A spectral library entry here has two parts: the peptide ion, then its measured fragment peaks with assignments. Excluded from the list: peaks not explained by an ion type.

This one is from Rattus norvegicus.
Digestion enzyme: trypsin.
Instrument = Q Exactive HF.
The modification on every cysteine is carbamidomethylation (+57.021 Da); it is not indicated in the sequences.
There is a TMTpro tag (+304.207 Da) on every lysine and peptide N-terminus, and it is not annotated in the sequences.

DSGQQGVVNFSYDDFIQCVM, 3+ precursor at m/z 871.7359
Mz=120.081; rel=0.17; id=F immonium
Mz=136.076; rel=0.10; id=Y immonium
Mz=150.058; rel=0.05; id=y1
Mz=186.087; rel=0.05; id=internal GQ
Mz=214.119; rel=0.05; id=internal VN
Mz=232.111; rel=0.12; id=internal CV-CO
Mz=234.124; rel=0.03; id=internal NF-CO
Mz=242.150; rel=0.03; id=internal IQ
Mz=249.127; rel=0.05; id=y2
Mz=260.105; rel=0.06; id=internal CV
Mz=262.119; rel=0.05; id=internal NF
Mz=289.097; rel=0.05; id=internal QC
Mz=378.130; rel=0.04; id=internal DDF
Mz=394.125; rel=0.05; id=internal YDD
Mz=409.156; rel=0.03; id=y3
Mz=420.241; rel=0.08; id=b1
Mz=481.157; rel=0.04; id=internal SYDD
Mz=507.273; rel=0.06; id=b2
Mz=513.198; rel=0.03; id=internal FSYD
Mz=519.205; rel=0.05; id=y4-H2O
Mz=546.285; rel=0.06; id=b3-H2O
Mz=564.295; rel=0.12; id=b3
Mz=664.359; rel=0.05; id=a4
Mz=674.343; rel=0.03; id=b4-H2O
Mz=692.354; rel=0.41; id=b4
Mz=792.418; rel=0.03; id=a5
Mz=820.412; rel=0.32; id=b5
Mz=860.408; rel=0.12; id=b6-NH3
Mz=877.433; rel=1.00; id=b6
Mz=948.507; rel=0.13; id=a7
Mz=959.476; rel=0.07; id=b7-NH3
Mz=976.502; rel=0.56; id=b7
Mz=1075.571; rel=0.30; id=b8
Mz=1189.613; rel=0.12; id=b9
Mz=1319.659; rel=0.03; id=b10-NH3
Mz=1336.682; rel=0.24; id=b10
Mz=1799.809; rel=0.03; id=b14-NH3
How sure: secure

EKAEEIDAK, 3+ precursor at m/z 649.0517
Mz=305.214; rel=0.60; id=tag ion
Mz=434.257; rel=0.32; id=b1
Mz=451.320; rel=0.94; id=y1
Mz=522.357; rel=0.88; id=y2
Mz=637.383; rel=0.43; id=y3
Mz=750.470; rel=0.28; id=y4
Mz=879.511; rel=0.24; id=y5
Mz=1008.553; rel=0.22; id=y6
Mz=1066.638; rel=0.33; id=b4
Mz=1079.594; rel=0.20; id=y7
Mz=1167.686; rel=0.18; id=a5
Mz=1195.681; rel=0.66; id=b5
Mz=1308.765; rel=0.23; id=b6
Mz=1423.792; rel=1.00; id=b7
Mz=1494.832; rel=0.22; id=b8
How sure: secure

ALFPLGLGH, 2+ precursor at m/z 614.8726
Mz=110.071; rel=0.47; id=H immonium
Mz=120.081; rel=0.18; id=F immonium
Mz=156.077; rel=0.77; id=y1
Mz=183.149; rel=0.04; id=internal PL-CO
Mz=195.088; rel=0.13; id=y2-H2O
Mz=211.144; rel=0.03; id=internal PL
Mz=213.098; rel=0.57; id=y2
Mz=268.165; rel=0.09; id=internal PLG
Mz=305.214; rel=0.06; id=tag ion
Mz=326.182; rel=0.06; id=y3
Mz=348.257; rel=0.06; id=a1
Mz=376.251; rel=0.24; id=b1
Mz=381.249; rel=0.02; id=internal PLGL
Mz=383.204; rel=0.13; id=y4
Mz=438.271; rel=0.02; id=internal PLGLG
Mz=461.340; rel=0.05; id=a2
Mz=489.336; rel=0.45; id=b2
Mz=496.288; rel=0.02; id=y5
Mz=593.340; rel=0.18; id=y6
Mz=608.409; rel=0.15; id=a3
Mz=636.404; rel=1.00; id=b3
Mz=733.457; rel=0.06; id=b4
Mz=740.409; rel=0.04; id=y7
Mz=818.547; rel=0.05; id=a5
Mz=846.541; rel=0.13; id=b5
Mz=903.562; rel=0.28; id=b6
Mz=988.651; rel=0.04; id=a7
Mz=1016.646; rel=0.07; id=b7
Mz=1073.676; rel=0.06; id=b8
How sure: secure